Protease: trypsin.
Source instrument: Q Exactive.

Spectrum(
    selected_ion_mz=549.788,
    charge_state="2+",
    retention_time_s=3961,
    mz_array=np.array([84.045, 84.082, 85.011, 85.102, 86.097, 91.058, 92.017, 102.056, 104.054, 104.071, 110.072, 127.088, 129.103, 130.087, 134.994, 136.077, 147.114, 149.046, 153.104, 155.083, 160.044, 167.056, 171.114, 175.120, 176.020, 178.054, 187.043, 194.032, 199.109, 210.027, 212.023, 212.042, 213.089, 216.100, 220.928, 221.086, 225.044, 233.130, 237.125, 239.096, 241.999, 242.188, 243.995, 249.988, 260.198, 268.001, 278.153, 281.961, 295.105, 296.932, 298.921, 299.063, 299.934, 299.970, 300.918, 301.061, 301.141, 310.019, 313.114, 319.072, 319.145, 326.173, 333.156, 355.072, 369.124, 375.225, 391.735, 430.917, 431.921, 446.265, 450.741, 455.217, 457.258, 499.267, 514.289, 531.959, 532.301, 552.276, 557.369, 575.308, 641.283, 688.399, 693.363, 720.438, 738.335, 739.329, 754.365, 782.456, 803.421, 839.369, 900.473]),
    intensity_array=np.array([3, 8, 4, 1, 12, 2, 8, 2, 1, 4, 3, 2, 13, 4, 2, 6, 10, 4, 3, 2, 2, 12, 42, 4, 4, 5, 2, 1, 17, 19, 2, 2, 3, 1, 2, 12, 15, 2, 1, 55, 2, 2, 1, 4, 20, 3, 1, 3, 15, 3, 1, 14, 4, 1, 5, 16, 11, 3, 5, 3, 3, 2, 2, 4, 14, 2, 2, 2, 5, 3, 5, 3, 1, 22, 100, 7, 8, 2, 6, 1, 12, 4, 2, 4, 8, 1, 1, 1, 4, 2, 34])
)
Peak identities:
  147.114 y1
  260.198 y2
  375.225 y3
  446.265 y4
  575.308 y5
  688.399 y6
  803.421 y7
  900.473 y8
  450.741 y8++
  499.267 y9++
  199.109 b2
  129.103 y1-H2O
  130.087 y1-NH3
  242.188 y2-H2O
  278.153 b3-H2O
  171.114 a2
  326.173 int PDL
  455.217 int PDLE
  641.283 int PDLEAD
  84.045 Imm-E-H2O
  84.082 Imm-K-NH3
  86.097 Imm-L/I
  102.056 Imm-E
First choice: TPPDLEADIK (confidence 0.99)
Modifications: none
Molecular formula: C48H79N11O18
Monoisotopic mass: 1097.5605 Da
Explained intensity: 33%
Backbone bonds with an ion: 9 of 9
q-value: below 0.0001
Residues whose order the peaks leave open: none